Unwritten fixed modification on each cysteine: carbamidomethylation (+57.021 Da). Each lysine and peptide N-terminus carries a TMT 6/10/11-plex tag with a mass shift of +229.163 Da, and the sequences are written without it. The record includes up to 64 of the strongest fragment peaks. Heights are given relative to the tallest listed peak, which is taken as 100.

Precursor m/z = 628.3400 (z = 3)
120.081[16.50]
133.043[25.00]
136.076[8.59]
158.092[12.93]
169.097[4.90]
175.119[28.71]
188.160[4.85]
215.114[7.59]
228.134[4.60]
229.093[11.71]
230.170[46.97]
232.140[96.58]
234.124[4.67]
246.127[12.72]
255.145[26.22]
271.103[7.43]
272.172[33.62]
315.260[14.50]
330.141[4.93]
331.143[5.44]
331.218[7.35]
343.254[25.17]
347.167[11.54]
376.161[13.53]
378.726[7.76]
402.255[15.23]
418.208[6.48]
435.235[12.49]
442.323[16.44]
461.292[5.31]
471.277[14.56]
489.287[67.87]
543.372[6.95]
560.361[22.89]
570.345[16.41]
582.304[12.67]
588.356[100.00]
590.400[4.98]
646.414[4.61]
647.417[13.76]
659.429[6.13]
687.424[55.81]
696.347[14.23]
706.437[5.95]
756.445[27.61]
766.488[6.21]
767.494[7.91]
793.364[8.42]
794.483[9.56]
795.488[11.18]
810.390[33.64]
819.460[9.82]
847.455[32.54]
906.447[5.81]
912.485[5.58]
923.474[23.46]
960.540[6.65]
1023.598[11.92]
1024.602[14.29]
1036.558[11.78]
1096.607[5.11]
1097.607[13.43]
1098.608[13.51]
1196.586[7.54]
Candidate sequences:
#1 TASVVCLLNNFYPR: firm
Mods: only the fixed ones
Chemical formula: C82[13C]4H136N21[15N]O23S
Calculated mass: 1881.9974 Da
Mass error: +0.4 ppm
Matched intensity: 65%
Precursor neutral mass: 1881.998 Da
Termini: one end was not made by the enzyme
Peaks accounted for: 588.356 [b4+]; 489.287 [b3+]; 687.424 [b5+]; 230.170 [whole tag]; 810.390 [y6+]; 272.172 [y2+]; 847.455 [b6+]; 175.119 [y1+]; 255.145 [y2-NH3+]; 133.043 [C(cam) immonium]; 923.474 [y7+]; 560.361 [a4+]; 120.081 [F immonium]; 570.345 [b4-H2O+]; 402.255 [b2+]; 471.277 [b3-H2O+]; 696.347 [y5+]; 376.161 [NNF internal]; 158.092 [y1-NH3+]; 582.304 [y4+]; 435.235 [y3+]; 1036.558 [y8+]; 229.093 [NN internal]; 819.460 [a6+]; 136.076 [Y immonium]; 793.364 [y6-NH3+]; 1196.586 [y9+]; 331.218 [b1+]; 960.540 [b7+]; 418.208 [y3-NH3+]; 659.429 [a5+]; 906.447 [y7-NH3+]; 461.292 [a3+]; 228.134 [LN internal]

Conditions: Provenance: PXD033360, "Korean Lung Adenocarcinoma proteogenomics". Sample origin: Homo sapiens. Recorded for this sample: material: lung tissue; clinical group: never-smoker lung adenocarcinoma without EGFR or ALK alteration; extract: tryptic peptides, high-pH reversed-phase fraction, global proteome; fraction: 5. Proteolytic enzyme: trypsin. Measured on Q Exactive (HCD).